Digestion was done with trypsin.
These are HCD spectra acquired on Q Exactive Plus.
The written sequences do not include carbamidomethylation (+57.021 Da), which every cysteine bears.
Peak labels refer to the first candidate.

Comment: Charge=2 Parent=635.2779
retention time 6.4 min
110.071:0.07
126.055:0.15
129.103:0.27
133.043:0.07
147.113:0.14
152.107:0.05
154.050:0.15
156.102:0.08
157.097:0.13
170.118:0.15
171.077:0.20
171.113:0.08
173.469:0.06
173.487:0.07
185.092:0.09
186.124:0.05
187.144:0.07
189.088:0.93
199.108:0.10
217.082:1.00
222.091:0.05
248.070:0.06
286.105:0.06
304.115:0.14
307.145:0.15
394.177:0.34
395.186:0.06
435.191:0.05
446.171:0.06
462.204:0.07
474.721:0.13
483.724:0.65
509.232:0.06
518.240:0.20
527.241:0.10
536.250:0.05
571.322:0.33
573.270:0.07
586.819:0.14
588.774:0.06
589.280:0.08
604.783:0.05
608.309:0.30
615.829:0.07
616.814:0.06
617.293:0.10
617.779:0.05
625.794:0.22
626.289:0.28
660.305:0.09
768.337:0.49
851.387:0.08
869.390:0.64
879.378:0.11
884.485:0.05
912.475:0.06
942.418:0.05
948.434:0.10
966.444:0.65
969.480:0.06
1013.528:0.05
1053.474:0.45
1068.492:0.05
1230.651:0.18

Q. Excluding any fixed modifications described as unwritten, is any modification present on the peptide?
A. Yes. Modification list: hydroxyisobutyrylation on K7.

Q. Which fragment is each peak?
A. 147.113: y(1) +K | 307.145: y(2) +C | 394.177: y(3) +S | 608.309: y(4) +K[hydroxyisobutyryl] | 768.337: y(5) +C | 869.390: y(6) +T | 966.444: y(7) +P | 483.724: y(7)^2 | 1053.474: y(8) +S | 527.241: y(8)^2 | 217.082: b(2) +SE | 304.115: b(3) +S | 129.103: y(1)-H2O | 948.434: y(7)-H2O | 474.721: y(7)-H2O^2 | 518.240: y(8)-H2O^2 | 286.105: b(3)-H2O | 189.088: a(2) | 157.097: internal SP-CO | 171.113: internal PT-CO | 185.092: internal SP | 199.108: internal PT | 248.070: internal SC | 446.171: internal SPTC | 462.204: internal CK[hydroxyisobutyryl]S | 573.270: internal PTCK[hydroxyisobutyryl] | 660.305: internal PTCK[hydroxyisobutyryl]S | 133.043: immonium C(cam)

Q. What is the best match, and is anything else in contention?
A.
1) SESPTCK[hydroxyisobutyryl]SCK, probability 90%

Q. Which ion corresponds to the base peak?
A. m/z 217.082 is b(2): the first 2 residues (SE), charge 1+.